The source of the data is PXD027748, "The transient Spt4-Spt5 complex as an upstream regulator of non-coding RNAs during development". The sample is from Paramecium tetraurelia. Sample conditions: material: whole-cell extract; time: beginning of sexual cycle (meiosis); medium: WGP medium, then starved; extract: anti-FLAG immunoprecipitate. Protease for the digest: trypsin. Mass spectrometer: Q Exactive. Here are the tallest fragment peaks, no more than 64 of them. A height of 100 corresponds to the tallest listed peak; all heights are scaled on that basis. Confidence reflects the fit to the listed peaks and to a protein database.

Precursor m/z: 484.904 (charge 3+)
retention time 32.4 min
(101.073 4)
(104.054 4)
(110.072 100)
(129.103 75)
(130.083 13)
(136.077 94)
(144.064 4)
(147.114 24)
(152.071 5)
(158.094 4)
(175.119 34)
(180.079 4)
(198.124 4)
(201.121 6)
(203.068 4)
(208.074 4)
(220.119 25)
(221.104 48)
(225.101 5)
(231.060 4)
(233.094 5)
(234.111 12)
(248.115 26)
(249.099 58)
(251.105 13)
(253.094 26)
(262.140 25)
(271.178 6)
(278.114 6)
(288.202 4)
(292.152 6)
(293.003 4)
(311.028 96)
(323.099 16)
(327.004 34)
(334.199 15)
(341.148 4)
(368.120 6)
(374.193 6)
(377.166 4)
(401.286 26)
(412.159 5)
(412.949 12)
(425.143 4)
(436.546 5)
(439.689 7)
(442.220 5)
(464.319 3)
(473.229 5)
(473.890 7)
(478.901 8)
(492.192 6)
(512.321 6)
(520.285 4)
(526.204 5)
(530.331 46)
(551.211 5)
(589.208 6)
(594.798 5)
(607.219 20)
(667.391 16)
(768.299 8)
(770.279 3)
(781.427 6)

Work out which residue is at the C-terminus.
Arginine, R.

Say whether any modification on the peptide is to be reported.
No.

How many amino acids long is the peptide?
Number of residues: 11.

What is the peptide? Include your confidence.
QHYNENHELLR
Probability: 0.99

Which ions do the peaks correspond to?
101.07 (a_1) | 110.07 (imm(H)) | 136.08 (imm(Y)) | 158.09 (y_1-NH3) | 175.12 (y_1) | 248.12 (b_2-H2O) | 249.10 (b_2-NH3) | 271.18 (y_2-NH3) | 278.11 (YN internal) | 288.20 (y_2) | 334.20 (y_5^2+) | 401.29 (y_3) | 412.16 (b_3-NH3) | 442.22 (y_10^3+) | 478.90 (parent-H2O^3+) | 512.32 (y_4-H2O) | 526.20 (b_4-NH3) | 530.33 (y_4) | 667.39 (y_5) | 768.30 (b_6-H2O) | 781.43 (y_6)